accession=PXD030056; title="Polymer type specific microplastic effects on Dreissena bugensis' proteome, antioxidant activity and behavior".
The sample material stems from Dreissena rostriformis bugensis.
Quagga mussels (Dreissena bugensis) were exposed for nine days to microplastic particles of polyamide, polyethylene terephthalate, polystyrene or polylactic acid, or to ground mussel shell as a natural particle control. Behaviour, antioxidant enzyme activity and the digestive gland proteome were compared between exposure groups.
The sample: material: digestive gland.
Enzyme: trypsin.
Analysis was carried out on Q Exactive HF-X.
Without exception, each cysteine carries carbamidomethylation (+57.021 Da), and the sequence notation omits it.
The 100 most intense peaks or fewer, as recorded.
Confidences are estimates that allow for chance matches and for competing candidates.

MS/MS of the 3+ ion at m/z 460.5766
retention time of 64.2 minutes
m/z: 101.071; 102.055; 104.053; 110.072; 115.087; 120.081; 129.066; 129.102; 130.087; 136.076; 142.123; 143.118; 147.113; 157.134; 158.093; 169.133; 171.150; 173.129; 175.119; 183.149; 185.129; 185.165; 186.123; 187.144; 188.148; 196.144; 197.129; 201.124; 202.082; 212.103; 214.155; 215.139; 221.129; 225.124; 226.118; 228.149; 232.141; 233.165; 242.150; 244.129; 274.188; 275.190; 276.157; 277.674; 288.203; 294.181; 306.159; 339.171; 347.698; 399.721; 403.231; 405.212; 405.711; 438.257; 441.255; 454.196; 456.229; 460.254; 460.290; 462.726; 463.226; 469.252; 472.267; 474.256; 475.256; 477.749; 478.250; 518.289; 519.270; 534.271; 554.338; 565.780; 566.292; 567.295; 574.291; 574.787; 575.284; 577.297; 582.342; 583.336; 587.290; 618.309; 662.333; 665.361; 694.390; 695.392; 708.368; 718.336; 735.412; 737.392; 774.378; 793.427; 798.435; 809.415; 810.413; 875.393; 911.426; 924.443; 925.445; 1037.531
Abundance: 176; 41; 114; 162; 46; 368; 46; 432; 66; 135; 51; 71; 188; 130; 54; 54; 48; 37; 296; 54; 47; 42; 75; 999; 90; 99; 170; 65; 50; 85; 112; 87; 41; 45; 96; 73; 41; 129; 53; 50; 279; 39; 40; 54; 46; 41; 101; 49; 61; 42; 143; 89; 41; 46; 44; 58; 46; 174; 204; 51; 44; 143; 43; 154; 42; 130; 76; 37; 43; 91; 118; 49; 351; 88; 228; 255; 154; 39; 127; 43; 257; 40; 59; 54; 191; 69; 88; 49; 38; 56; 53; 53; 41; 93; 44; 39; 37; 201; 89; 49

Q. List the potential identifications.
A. TIQLDDKYEVR (prob. 99%)

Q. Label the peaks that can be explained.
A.
101.07 → Q immonium
102.06 → E immonium
136.08 → Y immonium
158.09 → y(1)-NH3
175.12 → y(1)
187.14 → a(2)
188.15 → a(2) M+1
197.13 → b(2)-H2O
215.14 → b(2)
274.19 → y(2)
275.19 → y(2) M+1
347.70 → y(5)++
403.23 → y(3)
405.21 → y(6)++
405.71 → y(6)++ M+1
462.73 → y(7)++
463.23 → y(7)++ M+1
519.27 → y(8)++
566.29 → y(4)
567.30 → y(4) M+1
574.29 → y(9)-H2O++
574.79 → y(9)-NH3++
575.28 → y(9)-NH3++ M+1
694.39 → y(5)
695.39 → y(5) M+1
809.42 → y(6)
810.41 → y(6) M+1
924.44 → y(7)
925.45 → y(7) M+1
1037.53 → y(8)

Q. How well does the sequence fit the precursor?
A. The mass error is -0.9 ppm, as the calculated m/z is 460.5770.